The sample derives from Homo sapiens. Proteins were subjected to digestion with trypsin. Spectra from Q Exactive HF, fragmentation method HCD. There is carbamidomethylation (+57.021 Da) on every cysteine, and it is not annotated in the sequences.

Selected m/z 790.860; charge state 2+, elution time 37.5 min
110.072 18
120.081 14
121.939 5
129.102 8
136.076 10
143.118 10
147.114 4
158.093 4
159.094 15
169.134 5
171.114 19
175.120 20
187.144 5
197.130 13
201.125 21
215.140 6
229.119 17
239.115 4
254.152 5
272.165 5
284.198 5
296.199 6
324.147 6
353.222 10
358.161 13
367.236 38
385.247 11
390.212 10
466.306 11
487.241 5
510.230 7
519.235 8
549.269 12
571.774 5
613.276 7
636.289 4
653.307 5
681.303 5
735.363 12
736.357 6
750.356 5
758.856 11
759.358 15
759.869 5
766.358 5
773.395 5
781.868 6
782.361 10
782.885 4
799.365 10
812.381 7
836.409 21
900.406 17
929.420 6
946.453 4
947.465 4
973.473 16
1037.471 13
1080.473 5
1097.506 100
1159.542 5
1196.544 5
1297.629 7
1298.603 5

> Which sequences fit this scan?
DLEWHTWGM[Oxidation]FSR [almost certain, 99%]

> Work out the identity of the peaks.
{"110.07": "imm. H", "120.08": "imm. F", "158.09": "y1-NH3", "159.09": "imm. W", "175.12": "y1", "201.13": "a2", "229.12": "b2", "358.16": "b3", "487.24": "y8-CH4SO^2", "510.23": "y8-H2O^2", "519.24": "y8^2", "613.28": "y5", "653.31": "a5", "681.30": "b5", "735.36": "y6-CH4SO", "758.86": "p-CH4SO^2", "759.36": "p-CH4SO^2+i", "782.36": "b6", "799.37": "y6", "836.41": "y7-CH4SO", "900.41": "y7", "973.47": "y8-CH4SO", "1037.47": "y8", "1159.54": "y9-CH4SO"}